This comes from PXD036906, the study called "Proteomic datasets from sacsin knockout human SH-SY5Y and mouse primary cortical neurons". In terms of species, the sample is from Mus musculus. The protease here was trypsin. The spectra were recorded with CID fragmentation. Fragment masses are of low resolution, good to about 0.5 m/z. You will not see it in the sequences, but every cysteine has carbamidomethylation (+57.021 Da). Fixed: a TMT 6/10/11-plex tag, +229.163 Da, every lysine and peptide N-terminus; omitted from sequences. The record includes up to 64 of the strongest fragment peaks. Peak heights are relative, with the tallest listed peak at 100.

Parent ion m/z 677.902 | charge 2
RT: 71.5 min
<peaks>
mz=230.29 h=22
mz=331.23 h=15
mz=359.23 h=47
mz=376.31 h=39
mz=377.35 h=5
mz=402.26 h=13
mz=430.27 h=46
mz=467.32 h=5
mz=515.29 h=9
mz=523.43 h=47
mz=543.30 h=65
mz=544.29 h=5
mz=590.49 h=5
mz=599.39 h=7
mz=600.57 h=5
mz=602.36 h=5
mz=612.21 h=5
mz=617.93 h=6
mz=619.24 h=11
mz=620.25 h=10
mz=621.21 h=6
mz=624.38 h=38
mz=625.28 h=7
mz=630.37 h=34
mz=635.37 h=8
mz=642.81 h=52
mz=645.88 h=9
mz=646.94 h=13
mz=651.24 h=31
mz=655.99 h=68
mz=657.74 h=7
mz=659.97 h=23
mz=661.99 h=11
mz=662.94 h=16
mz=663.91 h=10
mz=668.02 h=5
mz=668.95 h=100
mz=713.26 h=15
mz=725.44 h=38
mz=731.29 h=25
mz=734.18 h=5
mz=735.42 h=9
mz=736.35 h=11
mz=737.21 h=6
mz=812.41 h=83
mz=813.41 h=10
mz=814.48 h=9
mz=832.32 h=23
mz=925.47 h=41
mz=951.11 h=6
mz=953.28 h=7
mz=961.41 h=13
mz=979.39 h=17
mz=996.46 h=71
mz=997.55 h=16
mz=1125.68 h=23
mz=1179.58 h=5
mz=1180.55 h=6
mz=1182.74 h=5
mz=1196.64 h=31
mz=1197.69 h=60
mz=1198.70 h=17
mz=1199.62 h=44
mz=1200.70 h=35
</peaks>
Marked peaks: a1 at 331.23, b1 at 359.23, y1 at 376.31, y1 13C at 377.35, a2 at 402.26, b2 at 430.27, a3 at 515.29, y2 at 523.43, b3 at 543.30, b3 13C at 544.29, a4 at 602.36, b4-H2O at 612.21, y3 at 624.38, y3 13C at 625.28, b4 at 630.37, prec-H2O²⁺ at 668.95, b5-H2O at 713.26, y4 at 725.44, b5 at 731.29, y5 at 812.41, y5 13C at 813.41, b6 at 832.32, y6 at 925.47, b7-H2O at 961.41, b7 at 979.39, y7 at 996.46, y7 13C at 997.55
Sequence: EALSTTFK
Confidence in the match: 99%
Mods: only the fixed ones
Formula: C56[13C]8H105N11[15N]2O18
Calculated mass: 1353.7910 Da
Protein match: Regulation of nuclear pre-mRNA domain-containing protein 2 (Rprd2, A0A0G2JFN1)
Protein positions: 143-150
Observed mass: 1353.789 Da
Order not shown by the fragments: none